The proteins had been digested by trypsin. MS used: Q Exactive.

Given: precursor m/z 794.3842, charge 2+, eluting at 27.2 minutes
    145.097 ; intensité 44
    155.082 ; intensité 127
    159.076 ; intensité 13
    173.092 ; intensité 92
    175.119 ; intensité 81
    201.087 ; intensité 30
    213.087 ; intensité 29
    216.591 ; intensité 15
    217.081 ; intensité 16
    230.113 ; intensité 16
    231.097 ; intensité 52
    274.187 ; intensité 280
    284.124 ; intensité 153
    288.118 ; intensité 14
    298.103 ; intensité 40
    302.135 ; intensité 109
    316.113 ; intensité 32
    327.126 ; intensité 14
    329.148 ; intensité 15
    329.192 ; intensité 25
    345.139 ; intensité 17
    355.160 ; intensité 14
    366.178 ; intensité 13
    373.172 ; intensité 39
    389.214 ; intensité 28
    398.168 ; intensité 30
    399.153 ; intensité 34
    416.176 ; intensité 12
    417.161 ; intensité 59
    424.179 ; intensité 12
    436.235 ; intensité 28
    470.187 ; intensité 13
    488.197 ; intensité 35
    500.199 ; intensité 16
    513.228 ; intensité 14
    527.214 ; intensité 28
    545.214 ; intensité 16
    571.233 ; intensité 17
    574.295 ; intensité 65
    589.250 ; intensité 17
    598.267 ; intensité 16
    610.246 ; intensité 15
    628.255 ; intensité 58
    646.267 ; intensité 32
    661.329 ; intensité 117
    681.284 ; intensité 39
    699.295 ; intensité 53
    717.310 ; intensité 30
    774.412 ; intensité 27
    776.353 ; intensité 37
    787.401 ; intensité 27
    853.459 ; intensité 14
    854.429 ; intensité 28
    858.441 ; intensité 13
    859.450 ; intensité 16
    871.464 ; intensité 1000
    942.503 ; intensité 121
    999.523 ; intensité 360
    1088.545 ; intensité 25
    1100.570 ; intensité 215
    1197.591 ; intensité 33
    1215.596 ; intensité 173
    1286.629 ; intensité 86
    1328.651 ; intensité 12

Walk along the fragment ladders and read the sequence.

Charge 2+ and m/z 794.3842 put the neutral mass of the precursor at 1586.754 Da.

y ions in order from the C-terminus, measured from water plus a proton (19.018):
y1 175.119: +156.101 = R
y2 274.187: +99.068 = V
y3 389.214: +115.027 = D
y5 574.295: +185.081 = a gap that may be A + N, or G + Q (this step gives no order)
y6 661.329: +87.034 = S
y7 774.412: +113.083 = L/I
y8 871.464: +97.052 = P
y9 942.503: +71.039 = A
y10 999.523: +57.020 = G
y11 1100.570: +101.047 = T
y12 1215.596: +115.026 = D
y13 1286.629: +71.033 = A
Remaining mass between the last y ion and MH+: 301.13 = an unread stretch

The b ladder begins at 1.007 (a proton) and is read from the N-terminus:
b2 173.092: +172.085 = a gap that may be A + T (this step gives no order)
b3 302.135: +129.043 = E
b4 373.172: +71.037 = A
b5 488.197: +115.025 = D
b6 589.250: +101.053 = T
b7 646.267: +57.017 = G
b8 717.310: +71.043 = A

From these steps alone: <172.085>EADTGAPLS<185.081>DVR. Any L could be I.

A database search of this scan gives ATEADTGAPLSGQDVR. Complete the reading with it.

Gap 172.085 -> AT (172.085)
Gap 185.081 -> GQ (185.080)
The whole peptide comes to 1586.754 Da, against 1586.754 measured.

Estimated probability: 0.99
Ions assigned: [(145.10, "a2"), (155.08, "b2-H2O"), (159.08, "int TG"), (173.09, "b2"), (175.12, "y1"), (201.09, "int EA"), (213.09, "int TE-H2O"), (217.08, "int DT"), (230.11, "int TGA"), (231.10, "int TE"), (274.19, "y2"), (284.12, "b3-H2O"), (288.12, "int ADT"), (298.10, "int EAD-H2O"), (302.14, "b3"), (316.11, "int EAD"), (345.14, "int ADTG"), (355.16, "b4-H2O"), (373.17, "b4"), (389.21, "y3"), (417.16, "int TEAD"), (436.24, "y8²⁺"), (470.19, "b5-H2O"), (488.20, "b5"), (571.23, "b6-H2O"), (574.30, "y5"), (589.25, "b6"), (628.26, "b7-H2O"), (646.27, "b7"), (661.33, "y6"), (699.30, "b8-H2O"), (717.31, "b8"), (774.41, "y7"), (853.46, "y8-H2O"), (854.43, "y8-NH3"), (871.46, "y8"), (942.50, "y9"), (999.52, "y10"), (1100.57, "y11"), (1197.59, "y12-H2O"), (1215.60, "y12"), (1286.63, "y13")]